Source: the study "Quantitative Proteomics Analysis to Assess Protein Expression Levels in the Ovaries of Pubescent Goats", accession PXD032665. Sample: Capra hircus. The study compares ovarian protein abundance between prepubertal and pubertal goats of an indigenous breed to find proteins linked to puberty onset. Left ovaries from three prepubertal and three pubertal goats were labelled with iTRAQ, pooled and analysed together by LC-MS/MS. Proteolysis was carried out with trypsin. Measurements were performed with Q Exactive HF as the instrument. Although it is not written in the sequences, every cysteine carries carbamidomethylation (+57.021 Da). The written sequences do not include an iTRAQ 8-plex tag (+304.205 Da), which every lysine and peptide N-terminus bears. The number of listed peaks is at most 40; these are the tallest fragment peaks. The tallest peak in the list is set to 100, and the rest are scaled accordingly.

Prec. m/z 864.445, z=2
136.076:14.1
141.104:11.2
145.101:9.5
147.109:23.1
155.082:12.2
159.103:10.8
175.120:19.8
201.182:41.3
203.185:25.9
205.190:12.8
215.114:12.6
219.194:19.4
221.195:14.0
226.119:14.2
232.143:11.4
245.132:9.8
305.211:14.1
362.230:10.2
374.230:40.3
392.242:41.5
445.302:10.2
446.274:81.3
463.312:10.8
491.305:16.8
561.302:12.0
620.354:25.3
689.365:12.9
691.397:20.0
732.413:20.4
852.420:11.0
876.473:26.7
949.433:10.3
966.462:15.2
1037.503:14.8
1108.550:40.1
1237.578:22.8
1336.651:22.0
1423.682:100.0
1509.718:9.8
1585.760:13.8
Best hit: SVEAANYQDTIGR [confident, 99%]
Mods: only the fixed ones
Elemental formula: C66[13C]7H118N21[15N]O26
Monoisotopic mass: 1726.8793 Da
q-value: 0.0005
Taxon: Capra hircus
Neutral mass: 1726.875 Da
Specificity: one end was not made by the enzyme
Order not shown by the fragments: T10-I11
Labelled peaks: 175.12 is y1+, 232.14 is y2+, 446.27 is y4+, 561.30 is y5+, 689.37 is y6+, 852.42 is y7+, 966.46 is y8+, 1037.50 is y9+, 1108.55 is y10+, 1237.58 is y11+, 1336.65 is y12+, 392.24 is b1+, 491.31 is b2+, 620.35 is b3+, 691.40 is b4+, 876.47 is b6+, 215.11 is y2-NH3+, 949.43 is y8-NH3+, 463.31 is a2+, 136.08 is immonium Y, 305.21 is intact tag